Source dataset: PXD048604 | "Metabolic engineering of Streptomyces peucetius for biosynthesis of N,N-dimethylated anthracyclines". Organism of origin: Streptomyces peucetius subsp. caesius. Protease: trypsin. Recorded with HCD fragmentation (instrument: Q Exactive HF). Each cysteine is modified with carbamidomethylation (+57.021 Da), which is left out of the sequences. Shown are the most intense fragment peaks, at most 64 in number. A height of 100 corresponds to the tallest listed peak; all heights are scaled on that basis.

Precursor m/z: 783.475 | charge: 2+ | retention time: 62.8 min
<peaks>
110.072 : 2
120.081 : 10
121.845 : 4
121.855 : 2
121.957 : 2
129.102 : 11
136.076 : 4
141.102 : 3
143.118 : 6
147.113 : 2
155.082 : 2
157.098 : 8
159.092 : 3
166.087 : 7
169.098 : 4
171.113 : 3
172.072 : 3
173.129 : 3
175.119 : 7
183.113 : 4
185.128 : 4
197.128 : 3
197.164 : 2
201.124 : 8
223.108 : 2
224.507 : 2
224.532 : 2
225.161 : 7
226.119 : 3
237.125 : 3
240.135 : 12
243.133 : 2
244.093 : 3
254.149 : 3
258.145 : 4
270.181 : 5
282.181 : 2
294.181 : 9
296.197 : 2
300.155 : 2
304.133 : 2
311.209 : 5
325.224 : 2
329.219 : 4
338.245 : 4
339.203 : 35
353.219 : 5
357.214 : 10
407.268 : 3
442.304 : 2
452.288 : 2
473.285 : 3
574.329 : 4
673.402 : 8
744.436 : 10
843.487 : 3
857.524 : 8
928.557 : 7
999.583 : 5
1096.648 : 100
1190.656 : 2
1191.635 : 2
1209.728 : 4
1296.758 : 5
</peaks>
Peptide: GVISLPAALAVTAVQR
Assignment confidence: very high
Also possible: none in contention
Modifications: none
Molecular formula: C70H124N20O20
Share of listed intensity explained: 71%
Bonds covered: 12 of 15
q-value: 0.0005
Order taken from the database: G1-V2, A13-Q15
Ions assigned:
mz,ion
129.10,a2+
141.10,PA-CO internal
143.12,AV-CO internal
157.10,b2+
169.10,PA internal
171.11,AV internal
173.13,IS-CO internal
175.12,y1+
183.11,IS-H2O internal
185.13,AL internal
201.12,IS internal
240.14,PAA internal
270.18,b3+
282.18,LPA internal
329.22,a4+
339.20,b4-H2O+
353.22,LPAA internal
357.21,b4+
452.29,b5-H2O+
473.29,y4+
574.33,y5+
673.40,y6+
744.44,y7+
857.52,y8+
928.56,y9+
999.58,y10+
1096.65,y11+
1209.73,y12+
1296.76,y13+